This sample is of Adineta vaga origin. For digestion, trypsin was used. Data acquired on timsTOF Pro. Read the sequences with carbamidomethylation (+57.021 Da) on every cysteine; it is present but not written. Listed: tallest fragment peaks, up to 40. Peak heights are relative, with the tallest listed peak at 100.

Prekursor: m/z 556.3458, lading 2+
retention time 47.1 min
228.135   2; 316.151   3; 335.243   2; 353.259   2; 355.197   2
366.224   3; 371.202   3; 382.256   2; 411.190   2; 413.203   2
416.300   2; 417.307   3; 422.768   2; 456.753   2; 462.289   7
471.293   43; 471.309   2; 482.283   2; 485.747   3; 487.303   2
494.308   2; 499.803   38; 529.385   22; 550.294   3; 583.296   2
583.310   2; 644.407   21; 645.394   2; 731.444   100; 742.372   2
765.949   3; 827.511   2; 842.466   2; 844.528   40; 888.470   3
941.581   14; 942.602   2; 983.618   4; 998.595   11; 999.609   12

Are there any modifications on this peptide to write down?
Nope.

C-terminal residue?
R, arginine.

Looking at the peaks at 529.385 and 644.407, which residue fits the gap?
The gap is 115.022, which matches aspartate (D), residue mass 115.027.

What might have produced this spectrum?
* LGPISDILKR - 99%

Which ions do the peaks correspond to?
316.151 is int ISD | 355.197 is int GPIS | 366.224 is y6²⁺ | 413.203 is int PISD | 416.300 is y3 | 422.768 is y7²⁺ | 462.289 is y8-H2O²⁺ | 471.293 is y8²⁺ | 499.803 is y9²⁺ | 529.385 is y4 | 583.310 is b6 | 644.407 is y5 | 731.444 is y6 | 827.511 is y7-NH3 | 844.528 is y7 | 941.581 is y8 | 998.595 is y9